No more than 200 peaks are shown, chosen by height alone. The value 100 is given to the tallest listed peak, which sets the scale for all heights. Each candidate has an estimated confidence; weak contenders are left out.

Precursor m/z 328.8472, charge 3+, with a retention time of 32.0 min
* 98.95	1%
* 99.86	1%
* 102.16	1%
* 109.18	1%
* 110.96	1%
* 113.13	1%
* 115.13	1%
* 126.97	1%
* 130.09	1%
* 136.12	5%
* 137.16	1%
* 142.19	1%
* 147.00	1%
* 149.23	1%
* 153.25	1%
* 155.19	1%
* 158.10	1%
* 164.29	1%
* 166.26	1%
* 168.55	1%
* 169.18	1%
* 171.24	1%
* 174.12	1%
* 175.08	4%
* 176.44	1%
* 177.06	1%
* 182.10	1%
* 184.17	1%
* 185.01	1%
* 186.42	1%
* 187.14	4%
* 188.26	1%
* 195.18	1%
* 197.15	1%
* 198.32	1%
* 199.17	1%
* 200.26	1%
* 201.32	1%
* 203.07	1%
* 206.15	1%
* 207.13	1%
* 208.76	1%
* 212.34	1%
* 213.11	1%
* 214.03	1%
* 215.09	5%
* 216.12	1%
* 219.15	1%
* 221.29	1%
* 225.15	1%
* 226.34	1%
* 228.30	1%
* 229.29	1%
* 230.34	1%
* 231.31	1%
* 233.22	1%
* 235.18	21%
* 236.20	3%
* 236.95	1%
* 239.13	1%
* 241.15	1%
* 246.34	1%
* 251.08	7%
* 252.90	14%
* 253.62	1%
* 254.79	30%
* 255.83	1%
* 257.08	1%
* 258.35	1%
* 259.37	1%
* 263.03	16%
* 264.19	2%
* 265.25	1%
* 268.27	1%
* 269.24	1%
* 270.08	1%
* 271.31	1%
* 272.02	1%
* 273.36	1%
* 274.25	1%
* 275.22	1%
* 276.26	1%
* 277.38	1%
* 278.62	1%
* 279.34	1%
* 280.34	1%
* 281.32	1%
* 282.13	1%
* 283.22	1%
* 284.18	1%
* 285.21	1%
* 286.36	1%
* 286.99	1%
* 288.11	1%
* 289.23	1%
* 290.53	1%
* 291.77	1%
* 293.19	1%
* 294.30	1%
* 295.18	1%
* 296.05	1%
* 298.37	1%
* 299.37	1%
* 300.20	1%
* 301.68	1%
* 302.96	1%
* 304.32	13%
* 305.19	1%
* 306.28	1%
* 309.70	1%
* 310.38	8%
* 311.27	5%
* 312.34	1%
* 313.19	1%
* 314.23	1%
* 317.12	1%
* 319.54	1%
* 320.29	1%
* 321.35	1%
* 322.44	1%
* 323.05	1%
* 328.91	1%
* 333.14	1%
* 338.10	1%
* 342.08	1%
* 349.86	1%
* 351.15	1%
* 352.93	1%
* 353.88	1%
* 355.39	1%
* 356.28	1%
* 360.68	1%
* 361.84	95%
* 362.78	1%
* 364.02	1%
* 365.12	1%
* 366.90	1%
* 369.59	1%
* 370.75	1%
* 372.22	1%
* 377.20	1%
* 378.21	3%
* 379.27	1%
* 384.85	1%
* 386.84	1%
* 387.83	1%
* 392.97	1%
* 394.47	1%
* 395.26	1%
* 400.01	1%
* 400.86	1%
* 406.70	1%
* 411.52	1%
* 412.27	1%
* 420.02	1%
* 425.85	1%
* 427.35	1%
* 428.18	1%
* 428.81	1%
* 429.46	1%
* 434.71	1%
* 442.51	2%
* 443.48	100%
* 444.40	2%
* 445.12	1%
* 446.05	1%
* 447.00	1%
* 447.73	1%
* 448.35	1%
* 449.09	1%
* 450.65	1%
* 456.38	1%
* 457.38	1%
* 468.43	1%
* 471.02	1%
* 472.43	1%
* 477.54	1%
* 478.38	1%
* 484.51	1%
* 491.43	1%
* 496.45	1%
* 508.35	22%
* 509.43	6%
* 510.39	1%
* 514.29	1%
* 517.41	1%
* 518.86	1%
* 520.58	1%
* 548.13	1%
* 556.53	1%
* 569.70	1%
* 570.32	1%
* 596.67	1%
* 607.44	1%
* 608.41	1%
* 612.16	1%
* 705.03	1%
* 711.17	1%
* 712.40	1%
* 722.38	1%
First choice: VYDVPHVR
Estimated probability: 99%
Other contenders: none in contention
Precursor error: +0.9 ppm | Share of listed intensity explained: 74% | Bond coverage: 5 of 7 | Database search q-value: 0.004 | Residues the ladder does not order: P5-V7
Assignments: Y immonium = 136.12, y1 = 175.08, a2 = 235.18, y4^2 = 254.79, b2 = 263.03, y5^2 = 304.32, y6^2 = 361.84, b3 = 378.21, b3+i = 379.27, y7^2 = 443.48, y4 = 508.35, y4+i = 509.43

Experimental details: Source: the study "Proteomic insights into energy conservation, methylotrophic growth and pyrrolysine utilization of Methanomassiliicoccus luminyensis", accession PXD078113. The analysed material came from Methanomassiliicoccus luminyensis B10. The study compares the proteome of the hydrogen-dependent methylotrophic methanogen Methanomassiliicoccus luminyensis grown on different methyl substrates (methanol, methanol plus acetate, methanol plus trimethylamine, trimethylamine alone) in triplicate cultures. It examines methyltransferases, energy conservation complexes and pyrrolysine utilization, including amber codon readthrough. The sample: strain: B10 (DSM 25720); material: cell pellet; medium: Mpt1 medium with 16.7 mM trimethylamine; setting: anoxic batch culture, H2/CO2 80:20, 37 °C, dark; time: early exponential growth phase; extract: whole-cell protein, SDS-PAGE in-gel digest. Cleaved with trypsin. MS2 spectra: CID, acquired on LTQ Orbitrap. Low-resolution MS/MS; allow 0.5 m/z on fragment masses.